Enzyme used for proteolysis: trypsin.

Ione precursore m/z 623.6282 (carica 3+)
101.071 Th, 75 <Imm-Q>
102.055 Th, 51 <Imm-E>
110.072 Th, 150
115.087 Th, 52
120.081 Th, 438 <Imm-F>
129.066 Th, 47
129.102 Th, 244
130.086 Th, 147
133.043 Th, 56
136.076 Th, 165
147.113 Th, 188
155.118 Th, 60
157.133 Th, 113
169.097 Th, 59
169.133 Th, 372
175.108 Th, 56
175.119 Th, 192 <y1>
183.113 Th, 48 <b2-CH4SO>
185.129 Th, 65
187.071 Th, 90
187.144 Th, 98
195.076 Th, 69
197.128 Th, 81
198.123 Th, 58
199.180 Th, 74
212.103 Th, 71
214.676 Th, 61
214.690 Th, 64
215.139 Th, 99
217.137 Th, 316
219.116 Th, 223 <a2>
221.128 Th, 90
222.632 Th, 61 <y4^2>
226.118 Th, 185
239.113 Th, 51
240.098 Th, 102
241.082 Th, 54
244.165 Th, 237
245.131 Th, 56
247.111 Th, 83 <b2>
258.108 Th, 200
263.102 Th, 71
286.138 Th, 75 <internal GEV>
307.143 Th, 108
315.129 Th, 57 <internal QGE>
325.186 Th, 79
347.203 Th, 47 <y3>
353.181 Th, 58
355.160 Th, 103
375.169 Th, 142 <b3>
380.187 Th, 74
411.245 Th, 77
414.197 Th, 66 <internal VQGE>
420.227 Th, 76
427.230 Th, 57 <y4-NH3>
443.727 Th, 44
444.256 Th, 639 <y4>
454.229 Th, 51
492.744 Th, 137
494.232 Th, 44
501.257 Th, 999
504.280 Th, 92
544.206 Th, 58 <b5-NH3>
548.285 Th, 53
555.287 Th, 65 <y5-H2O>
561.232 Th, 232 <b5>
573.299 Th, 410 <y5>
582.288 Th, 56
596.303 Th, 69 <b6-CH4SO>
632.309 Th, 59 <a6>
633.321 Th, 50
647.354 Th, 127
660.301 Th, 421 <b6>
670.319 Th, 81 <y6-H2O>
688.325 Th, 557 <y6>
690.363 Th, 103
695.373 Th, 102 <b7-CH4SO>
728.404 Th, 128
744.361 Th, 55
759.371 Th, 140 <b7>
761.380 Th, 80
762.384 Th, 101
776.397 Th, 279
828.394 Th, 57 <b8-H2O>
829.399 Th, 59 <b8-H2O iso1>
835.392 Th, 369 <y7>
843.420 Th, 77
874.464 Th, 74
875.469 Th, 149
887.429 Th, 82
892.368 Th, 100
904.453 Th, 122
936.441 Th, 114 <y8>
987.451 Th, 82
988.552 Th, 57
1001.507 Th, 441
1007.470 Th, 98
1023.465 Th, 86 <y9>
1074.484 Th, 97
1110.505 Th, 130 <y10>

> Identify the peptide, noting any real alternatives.
1. M[+15.9949]VQGEVVSSTFDEPATR [0.99]

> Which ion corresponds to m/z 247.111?
Peak at m/z 247.111, assigned b2: the first 2 residues (MV), charge 1+.

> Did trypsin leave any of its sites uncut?
No.